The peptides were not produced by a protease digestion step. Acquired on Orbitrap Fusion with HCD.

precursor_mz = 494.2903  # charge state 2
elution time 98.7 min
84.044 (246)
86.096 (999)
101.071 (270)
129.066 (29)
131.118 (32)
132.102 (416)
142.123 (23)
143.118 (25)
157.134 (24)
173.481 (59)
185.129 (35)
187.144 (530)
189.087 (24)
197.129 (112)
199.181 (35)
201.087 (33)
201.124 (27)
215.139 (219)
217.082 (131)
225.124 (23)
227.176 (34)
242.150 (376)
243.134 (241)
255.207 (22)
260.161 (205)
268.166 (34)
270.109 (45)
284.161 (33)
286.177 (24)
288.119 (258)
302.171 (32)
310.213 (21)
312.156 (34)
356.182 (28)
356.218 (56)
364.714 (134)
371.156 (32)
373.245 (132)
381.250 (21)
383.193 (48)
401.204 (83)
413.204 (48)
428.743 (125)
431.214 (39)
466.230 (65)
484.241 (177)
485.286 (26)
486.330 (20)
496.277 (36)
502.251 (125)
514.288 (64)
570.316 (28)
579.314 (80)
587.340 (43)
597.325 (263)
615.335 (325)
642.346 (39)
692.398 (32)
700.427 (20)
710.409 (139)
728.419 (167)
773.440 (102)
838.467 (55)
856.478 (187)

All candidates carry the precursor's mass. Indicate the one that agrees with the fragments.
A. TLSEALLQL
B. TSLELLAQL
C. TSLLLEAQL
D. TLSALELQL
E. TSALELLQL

A: TLSEALLQL. b and y ions with a match: 12 for A, 7 for B, 6 for C, 9 for D and 9 for E.

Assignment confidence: firm
Matched peaks:
y1: 132.102
y2: 260.161
y3: 373.245
y4: 486.330
y7: 773.440
b2: 215.139
b3: 302.171
b4: 431.214
b5: 502.251
b6: 615.335
b7: 728.419
b8: 856.478
y2-H2O: 242.150
y2-NH3: 243.134
y3-NH3: 356.218
b2-H2O: 197.129
b3-H2O: 284.161
b4-H2O: 413.204
b5-H2O: 484.241
b6-H2O: 597.325
b7-H2O: 710.409
b8-H2O: 838.467
a2: 187.144
a6: 587.340
a7: 700.427
prec-H2O^2: 485.286
internal AL-CO: 157.134
internal AL: 185.129
internal SE-CO: 189.087
internal LL-CO: 199.181
internal EA: 201.087
internal LS: 201.124
internal SE: 217.082
internal LL: 227.176
internal SEA-H2O: 270.109
internal SEA: 288.119
internal LSEA: 401.204
E-H2O immonium: 84.044
L/I immonium: 86.096
Q immonium: 101.071